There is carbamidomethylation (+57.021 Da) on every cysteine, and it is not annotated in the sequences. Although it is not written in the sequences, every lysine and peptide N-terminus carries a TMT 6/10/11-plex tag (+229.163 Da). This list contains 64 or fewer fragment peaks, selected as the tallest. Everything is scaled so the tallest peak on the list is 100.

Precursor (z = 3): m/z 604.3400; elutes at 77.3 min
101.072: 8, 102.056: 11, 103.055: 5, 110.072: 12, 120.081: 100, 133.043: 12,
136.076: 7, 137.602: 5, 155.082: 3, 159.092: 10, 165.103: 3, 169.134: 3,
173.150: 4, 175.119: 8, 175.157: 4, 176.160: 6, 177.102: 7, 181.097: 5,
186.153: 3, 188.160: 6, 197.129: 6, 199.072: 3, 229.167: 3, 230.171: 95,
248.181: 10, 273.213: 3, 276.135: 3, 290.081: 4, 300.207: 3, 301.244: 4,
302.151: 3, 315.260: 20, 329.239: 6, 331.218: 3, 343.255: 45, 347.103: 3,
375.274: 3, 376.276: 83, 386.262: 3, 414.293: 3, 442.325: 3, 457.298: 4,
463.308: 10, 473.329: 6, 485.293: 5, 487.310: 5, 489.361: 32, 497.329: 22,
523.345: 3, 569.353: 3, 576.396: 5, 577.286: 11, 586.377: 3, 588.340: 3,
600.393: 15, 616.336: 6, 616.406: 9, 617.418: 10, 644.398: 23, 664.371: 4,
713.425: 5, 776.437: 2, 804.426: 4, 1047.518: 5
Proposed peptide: IPGFCEGGFQIK, 99%
Elemental formula: C78[13C]8H133N17[15N]2O21S
Protein match: Serine incorporator 3 (Serinc3, Q9QZI9)
Position in protein: 68-79
Measured neutral mass: 1809.998 Da
Ions assigned: 376.276 [y1], 489.361 [y2], 617.418 [y3], 343.255 [b1], 497.329 [b3], 644.398 [b4], 804.426 [b5], 1047.518 [b8], 600.393 [y3-NH3], 315.260 [a1], 616.406 [a4], 776.437 [a5], 155.082 [int(PG)], 276.135 [int(FQ)], 290.081 [int(CE)], 302.151 [int(PGF)], 347.103 [int(CEG)], 101.072 [immonium Q], 102.056 [immonium E], 120.081 [immonium F], 133.043 [immonium C(cam)], 230.171 [intact tag]

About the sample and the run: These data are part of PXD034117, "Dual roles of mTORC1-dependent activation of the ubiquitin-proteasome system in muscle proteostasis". Sample species: Mus musculus. Conditions of this sample: material: skeletal muscle. Enzyme used for proteolysis: trypsin. Mass spectrometer used: Q Exactive HF.